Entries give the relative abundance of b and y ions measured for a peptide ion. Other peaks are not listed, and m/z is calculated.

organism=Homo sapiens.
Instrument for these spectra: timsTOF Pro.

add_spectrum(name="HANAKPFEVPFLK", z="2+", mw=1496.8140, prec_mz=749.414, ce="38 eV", peaks=[(260.197,87,"y2"),(323.146,65,"b3"),(394.183,21,"b4"),(407.265,55,"y3"),(504.318,100,"y4"),(522.278,43,"b5"),(603.386,58,"y5"),(619.331,10,"b6"),(732.429,40,"y6"),(879.497,12,"y7"),(976.550,39,"y8"),(994.510,55,"b9"),(1104.645,22,"y9"),(1175.682,38,"y10"),(1238.632,53,"b11"),(1289.725,46,"y11"),(1360.762,40,"y12")])

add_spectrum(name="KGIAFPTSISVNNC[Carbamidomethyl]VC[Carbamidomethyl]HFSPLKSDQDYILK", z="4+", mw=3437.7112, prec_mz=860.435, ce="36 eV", peaks=[(260.197,25,"y2"),(370.245,88,"b4"),(491.248,98,"y8^2"),(517.313,100,"b5"),(536.344,85,"y4"),(555.295,59,"y9^2"),(703.880,81,"y12^2"),(715.414,25,"b7"),(779.430,24,"y6"),(802.446,54,"b8"),(915.530,54,"b9"),(925.959,88,"y15^2"),(975.493,27,"y16^2"),(981.489,54,"y8"),(1002.562,48,"b10"),(1055.508,67,"y17^2"),(1060.506,59,"b19^2"),(1101.630,55,"b11"),(1112.530,79,"y18^2"),(1165.575,12,"b21^2"),(1169.551,51,"y19^2"),(1215.673,27,"b12"),(1219.086,35,"y20^2"),(1222.668,41,"y10"),(1229.622,58,"b22^2"),(1262.602,62,"y21^2"),(1319.144,26,"y22^2"),(1319.721,70,"y11")])

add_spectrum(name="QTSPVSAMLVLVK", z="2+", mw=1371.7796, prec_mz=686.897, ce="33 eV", peaks=[(359.265,52,"y3"),(458.334,51,"y4"),(513.267,39,"b5"),(571.418,41,"y5"),(702.458,48,"y6"),(773.495,29,"y7"),(860.527,100,"y8"),(959.596,39,"y9"),(1056.649,26,"y10"),(1143.681,30,"y11"),(1244.728,89,"y12")])

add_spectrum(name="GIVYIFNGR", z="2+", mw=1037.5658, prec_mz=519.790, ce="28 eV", peaks=[(270.181,48,"b3"),(346.183,57,"y3"),(433.245,23,"b4"),(493.252,29,"y4"),(546.329,13,"b5"),(606.336,62,"y5"),(769.399,100,"y6"),(868.468,13,"y7")])

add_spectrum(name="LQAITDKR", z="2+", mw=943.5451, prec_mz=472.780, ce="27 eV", peaks=[(242.150,36,"b2"),(303.214,56,"y2"),(313.187,37,"b3"),(418.241,54,"y3"),(426.271,28,"b4"),(519.289,18,"y4"),(632.373,74,"y5"),(642.346,13,"b6"),(703.410,100,"y6"),(770.441,7,"b7"),(831.468,27,"y7")])

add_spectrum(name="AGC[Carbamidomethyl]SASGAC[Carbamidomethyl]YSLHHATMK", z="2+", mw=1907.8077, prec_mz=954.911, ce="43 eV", peaks=[(379.201,50,"y3"),(447.166,58,"b5"),(450.238,91,"y4"),(587.297,80,"y5"),(591.219,100,"b7"),(822.287,56,"b9"),(924.472,33,"y8"),(1087.535,39,"y9"),(1247.566,56,"y10"),(1318.603,52,"y11"),(1375.625,18,"y12"),(1462.657,14,"y13")])

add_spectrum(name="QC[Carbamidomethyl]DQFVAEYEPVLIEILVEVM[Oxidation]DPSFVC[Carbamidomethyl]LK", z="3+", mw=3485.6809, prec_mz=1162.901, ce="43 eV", peaks=[(420.228,74,"y3"),(606.294,21,"y10^2"),(753.396,38,"y6"),(778.319,85,"b6"),(849.356,21,"b7"),(850.449,51,"y7"),(978.399,79,"b8"),(1112.511,17,"y9"),(1141.462,42,"b9"),(1211.580,45,"y10"),(1270.505,83,"b10"),(1340.622,100,"y11"),(1466.626,74,"b12"),(1579.710,92,"b13")])